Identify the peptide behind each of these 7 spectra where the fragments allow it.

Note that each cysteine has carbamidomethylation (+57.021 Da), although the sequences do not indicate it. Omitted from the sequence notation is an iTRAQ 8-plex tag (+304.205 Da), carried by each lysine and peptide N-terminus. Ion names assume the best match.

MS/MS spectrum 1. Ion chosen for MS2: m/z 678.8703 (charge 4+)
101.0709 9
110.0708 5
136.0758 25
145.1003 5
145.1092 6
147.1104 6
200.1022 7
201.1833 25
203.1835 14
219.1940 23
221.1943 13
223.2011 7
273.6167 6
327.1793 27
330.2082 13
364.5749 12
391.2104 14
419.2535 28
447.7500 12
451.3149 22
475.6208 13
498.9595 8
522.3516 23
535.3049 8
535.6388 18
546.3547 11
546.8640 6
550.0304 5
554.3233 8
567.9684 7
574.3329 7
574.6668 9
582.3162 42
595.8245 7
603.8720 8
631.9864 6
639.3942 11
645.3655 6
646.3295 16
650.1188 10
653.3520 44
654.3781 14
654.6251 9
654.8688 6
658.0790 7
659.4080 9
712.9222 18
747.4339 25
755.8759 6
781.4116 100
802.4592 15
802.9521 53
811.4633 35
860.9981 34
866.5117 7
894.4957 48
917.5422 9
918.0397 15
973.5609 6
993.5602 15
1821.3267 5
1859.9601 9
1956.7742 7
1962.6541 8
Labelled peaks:
y1 451.3149
y2 522.3516
y3 659.4080
y3++ 330.2082
y4++ 546.3547
y4+++ 364.5749
y5++ 603.8720
y6++ 639.3942
y7++ 712.9222
y7+++ 475.6208
b1 419.2535
b2 582.3162
b3 653.3520
b4 781.4116
b5 894.4957
b6 993.5602
y8-H3PO4++ 747.4339
y9-H3PO4++ 811.4633
y10-H3PO4++ 860.9981
y11-H3PO4++ 917.5422
a2 554.3233
p-H3PO4++++ 654.3781
int. AQ 200.1022
Q immonium 101.0709
H immonium 110.0708
Y immonium 136.0758
y4++ isotope 546.8640
p-H3PO4++++ isotope 654.6251
p-H3PO4++++ 2nd isotope 654.8688
y11-H3PO4++ isotope 918.0397
Peptide call: NYAQLVQS[Phospho]FADKHAK
Certainty: 99%
Monoisotopic mass: 2711.4564 Da

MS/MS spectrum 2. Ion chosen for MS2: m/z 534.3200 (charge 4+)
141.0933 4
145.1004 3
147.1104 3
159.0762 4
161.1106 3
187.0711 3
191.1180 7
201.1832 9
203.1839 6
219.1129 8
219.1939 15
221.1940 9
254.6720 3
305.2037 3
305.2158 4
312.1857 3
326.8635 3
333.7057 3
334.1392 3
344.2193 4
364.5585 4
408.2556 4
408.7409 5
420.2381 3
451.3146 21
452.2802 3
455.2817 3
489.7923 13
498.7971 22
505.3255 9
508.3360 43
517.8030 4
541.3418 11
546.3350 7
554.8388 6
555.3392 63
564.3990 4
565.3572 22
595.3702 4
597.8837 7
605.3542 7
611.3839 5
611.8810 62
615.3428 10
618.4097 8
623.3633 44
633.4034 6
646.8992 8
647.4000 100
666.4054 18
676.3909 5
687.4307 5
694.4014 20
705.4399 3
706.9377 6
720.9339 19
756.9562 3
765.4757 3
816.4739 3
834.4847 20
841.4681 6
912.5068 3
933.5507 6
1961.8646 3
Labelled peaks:
y1 451.3146
y2 508.3360
y2++ 254.6720
y3 623.3633
y3++ 312.1857
y4 694.4014
y5 841.4681
y6 912.5068
b1 420.2381
b3++ 455.2817
b4++ 498.7971
b5++ 555.3392
b6++ 611.8810
b7++ 647.4000
b8++ 720.9339
y3-H2O 605.3542
y4-H2O 676.3909
b4-H2O++ 489.7923
b5-H2O++ 546.3350
int. AD-CO 159.0762
int. AD 187.0711
int. AF-CO 191.1180
int. AF 219.1129
int. FAD 334.1392
intact tag 305.2158
Peptide call: DKGSLLAFADGK
Certainty: 99%
Monoisotopic mass: 2133.2562 Da

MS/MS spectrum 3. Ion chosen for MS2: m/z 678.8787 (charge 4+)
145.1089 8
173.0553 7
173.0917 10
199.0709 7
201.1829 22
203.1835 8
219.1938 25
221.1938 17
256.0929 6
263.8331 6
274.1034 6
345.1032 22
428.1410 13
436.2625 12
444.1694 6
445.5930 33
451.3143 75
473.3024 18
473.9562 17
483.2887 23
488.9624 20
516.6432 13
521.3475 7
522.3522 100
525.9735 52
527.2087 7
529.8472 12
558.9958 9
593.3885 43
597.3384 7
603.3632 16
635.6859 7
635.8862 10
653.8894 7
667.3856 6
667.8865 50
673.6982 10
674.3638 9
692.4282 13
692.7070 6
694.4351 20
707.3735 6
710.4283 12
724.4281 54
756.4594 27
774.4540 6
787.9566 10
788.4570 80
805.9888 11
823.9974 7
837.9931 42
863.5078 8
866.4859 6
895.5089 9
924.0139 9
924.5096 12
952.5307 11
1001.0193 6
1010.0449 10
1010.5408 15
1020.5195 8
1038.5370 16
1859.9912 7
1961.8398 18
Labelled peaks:
y1 451.3143
y2 522.3522
y3 593.3885
y4 694.4351
y6 866.4859
y8 1038.5370
b3++ 473.3024
b4++ 529.8472
b5++ 603.3632
b6++ 667.8865
b6+++ 445.5930
b7++ 724.4281
b7+++ 483.2887
b8++ 788.4570
b8+++ 525.9735
b9++ 837.9931
b9+++ 558.9958
b10++ 895.5089
b10+++ 597.3384
b11++ 924.0139
b12++ 952.5307
b13++ 1010.0449
b13+++ 673.6982
b14+++ 707.3735
y8-H2O 1020.5195
b13-H2O++ 1001.0193
int. N[Deamidated]G 173.0553
int. TA 173.0917
int. GDT-H2O 256.0929
int. GDT 274.1034
int. N[Deamidated]GGD 345.1032
b11++ isotope 924.5096
b13++ isotope 1010.5408
Peptide call: KAHIM[Oxidation]EIQVN[Deamidated]GGDTAAK
Certainty: 90%
Monoisotopic mass: 2711.5044 Da

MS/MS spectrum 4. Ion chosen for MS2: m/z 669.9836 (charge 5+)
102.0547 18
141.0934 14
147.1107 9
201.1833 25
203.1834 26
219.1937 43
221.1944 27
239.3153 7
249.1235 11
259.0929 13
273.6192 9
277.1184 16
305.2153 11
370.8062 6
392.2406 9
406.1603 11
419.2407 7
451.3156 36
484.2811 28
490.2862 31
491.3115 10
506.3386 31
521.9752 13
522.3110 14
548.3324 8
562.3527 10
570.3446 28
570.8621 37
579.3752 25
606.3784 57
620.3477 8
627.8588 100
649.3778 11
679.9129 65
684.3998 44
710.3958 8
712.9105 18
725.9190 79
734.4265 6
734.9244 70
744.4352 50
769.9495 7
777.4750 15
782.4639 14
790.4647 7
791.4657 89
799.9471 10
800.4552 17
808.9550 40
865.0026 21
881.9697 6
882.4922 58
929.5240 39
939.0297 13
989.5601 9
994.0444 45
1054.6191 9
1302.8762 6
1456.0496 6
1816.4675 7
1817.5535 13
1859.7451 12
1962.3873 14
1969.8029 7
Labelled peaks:
y1 451.3156
y2 579.3752
y3++ 506.3386
y4++ 570.8621
y5++ 606.3784
y6++ 679.9129
y7++ 744.4352
y8++ 808.9550
y9++ 882.4922
y10++ 939.0297
y11++ 989.5601
b1 392.2406
b2 491.3115
b5++ 570.3446
b6++ 627.8588
b7++ 684.3998
b8++ 734.9244
b9++ 791.4657
b10++ 865.0026
b11++ 929.5240
b12++ 994.0444
y2-NH3 562.3527
y8-H2O++ 799.9471
b8-H2O++ 725.9190
b9-H2O++ 782.4639
int. FE-CO 249.1235
int. EE 259.0929
int. FE 277.1184
int. FEE 406.1603
int. KD 548.3324
int. SEK 649.3778
int. EKDL 790.4647
E immonium 102.0547
intact tag 305.2153
y8-H2O++ isotope 800.4552
Peptide call: SVSEKDLTLFEEFAEKQK with an M+1 precursor
Certainty: 99%
Monoisotopic mass: 3343.8950 Da

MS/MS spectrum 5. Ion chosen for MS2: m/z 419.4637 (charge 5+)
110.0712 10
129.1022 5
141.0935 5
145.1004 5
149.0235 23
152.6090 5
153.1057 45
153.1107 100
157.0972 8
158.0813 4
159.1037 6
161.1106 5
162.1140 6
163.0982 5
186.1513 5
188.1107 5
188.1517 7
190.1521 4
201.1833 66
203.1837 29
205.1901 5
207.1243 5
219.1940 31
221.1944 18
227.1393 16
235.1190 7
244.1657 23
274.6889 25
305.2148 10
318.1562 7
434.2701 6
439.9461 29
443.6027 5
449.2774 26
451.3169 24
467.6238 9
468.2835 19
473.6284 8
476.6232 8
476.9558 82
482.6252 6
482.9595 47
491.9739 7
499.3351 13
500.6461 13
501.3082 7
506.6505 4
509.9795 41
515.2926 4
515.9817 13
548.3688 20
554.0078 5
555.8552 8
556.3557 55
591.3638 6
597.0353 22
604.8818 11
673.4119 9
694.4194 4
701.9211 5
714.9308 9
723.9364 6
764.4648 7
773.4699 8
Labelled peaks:
y1 451.3169
y2 548.3688
y2++ 274.6889
b3++ 499.3351
b4++ 556.3557
b5++ 604.8818
b6++ 673.4119
b6+++ 449.2774
b7++ 723.9364
b7+++ 482.9595
b8++ 773.4699
b8+++ 515.9817
y5-H2O++ 434.2701
b7-H2O++ 714.9308
b8-H2O++ 764.4648
int. FKN 694.4194
H immonium 110.0712
intact tag 305.2148
Peptide call: LFKNPHTVPK
Certainty: 99%
Monoisotopic mass: 2092.2925 Da

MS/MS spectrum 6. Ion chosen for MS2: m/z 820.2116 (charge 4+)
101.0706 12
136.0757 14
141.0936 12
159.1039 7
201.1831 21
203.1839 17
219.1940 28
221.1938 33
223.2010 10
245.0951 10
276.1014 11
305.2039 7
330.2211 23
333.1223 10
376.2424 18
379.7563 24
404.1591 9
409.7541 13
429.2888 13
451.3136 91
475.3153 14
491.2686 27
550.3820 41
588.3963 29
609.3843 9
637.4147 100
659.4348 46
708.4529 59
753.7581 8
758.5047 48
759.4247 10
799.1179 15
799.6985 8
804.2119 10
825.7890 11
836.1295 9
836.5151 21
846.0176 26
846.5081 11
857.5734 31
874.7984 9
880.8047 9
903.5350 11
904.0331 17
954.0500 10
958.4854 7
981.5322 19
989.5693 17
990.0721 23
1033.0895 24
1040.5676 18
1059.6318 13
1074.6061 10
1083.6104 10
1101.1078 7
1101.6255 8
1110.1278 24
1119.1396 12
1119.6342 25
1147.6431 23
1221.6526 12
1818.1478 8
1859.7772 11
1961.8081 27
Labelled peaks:
y1 451.3136
y2 550.3820
y3 637.4147
y4 708.4529
y5 836.5151
y7 1040.5676
b1 376.2424
b2 475.3153
b3 588.3963
b4 659.4348
b5 758.5047
b6 857.5734
b8 1059.6318
b11++ 846.0176
b12++ 903.5350
b13++ 954.0500
b14++ 989.5693
b15++ 1033.0895
b16++ 1083.6104
b17++ 1119.1396
b18++ 1147.6431
y5-H2O++ 409.7541
b16-H2O++ 1074.6061
b17-H2O++ 1110.1278
int. M[Oxidation]Q 276.1014
int. GM[Oxidation]Q 333.1223
int. AGM[Oxidation]Q 404.1591
Q immonium 101.0706
b11++ isotope 846.5081
b12++ isotope 904.0331
b14++ isotope 990.0721
b17++ isotope 1119.6342
Peptide call: AVIAVVSDAQKDTASTAGM[Oxidation]QASVK with an M+1 precursor
Certainty: 99%
Monoisotopic mass: 3275.8163 Da

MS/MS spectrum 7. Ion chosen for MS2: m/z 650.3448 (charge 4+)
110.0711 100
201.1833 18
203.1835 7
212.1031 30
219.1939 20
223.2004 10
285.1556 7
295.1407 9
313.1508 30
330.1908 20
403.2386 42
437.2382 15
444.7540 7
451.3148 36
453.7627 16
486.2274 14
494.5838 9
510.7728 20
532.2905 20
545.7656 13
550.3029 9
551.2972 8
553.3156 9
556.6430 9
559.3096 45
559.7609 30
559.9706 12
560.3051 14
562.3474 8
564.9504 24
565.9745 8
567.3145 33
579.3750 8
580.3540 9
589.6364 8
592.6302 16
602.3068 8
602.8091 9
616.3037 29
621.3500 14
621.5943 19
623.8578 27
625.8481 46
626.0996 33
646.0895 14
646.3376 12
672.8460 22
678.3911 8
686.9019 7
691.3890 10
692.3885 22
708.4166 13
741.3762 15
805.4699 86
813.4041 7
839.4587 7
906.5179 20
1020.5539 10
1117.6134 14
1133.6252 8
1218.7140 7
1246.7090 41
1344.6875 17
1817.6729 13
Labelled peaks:
y1 451.3148
y2 580.3540
y3 708.4166
y4 805.4699
y4++ 403.2386
y5 906.5179
y5++ 453.7627
y6 1020.5539
y7 1117.6134
y7++ 559.3096
b5++ 486.2274
b6++ 559.7609
b7++ 616.3037
b8 1344.6875
b8++ 672.8460
b9++ 741.3762
b9+++ 494.5838
b11+++ 564.9504
y2-H2O 562.3474
y3-NH3 691.3890
y5-H2O++ 444.7540
y7-H2O++ 550.3029
b3-H3PO4++ 330.1908
b5-H3PO4++ 437.2382
b7-H3PO4 1133.6252
b7-H3PO4++ 567.3145
b8-H3PO4 1246.7090
b8-H3PO4++ 623.8578
b9-H3PO4++ 692.3885
p-H3PO4++++ 625.8481
p-NH3++++ 646.0895
int. PN 212.1031
int. PNT-H2O 295.1407
int. PNT 313.1508
H immonium 110.0711
p-H3PO4++++ isotope 626.0996
p-NH3++++ isotope 646.3376
Peptide call: RES[Phospho]VDFLLHPNTPQQ[Deamidated]K
Certainty: 60%
Next best: RES[Phospho]VDFLLHPNTPQ[Deamidated]QK (25%)

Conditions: Derived from Phaeodactylum tricornutum. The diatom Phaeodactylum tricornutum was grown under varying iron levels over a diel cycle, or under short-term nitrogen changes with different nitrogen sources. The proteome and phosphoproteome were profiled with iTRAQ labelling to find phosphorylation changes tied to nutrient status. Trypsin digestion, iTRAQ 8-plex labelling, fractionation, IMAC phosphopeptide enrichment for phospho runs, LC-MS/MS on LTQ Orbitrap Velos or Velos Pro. Instrument = LTQ Orbitrap Velos.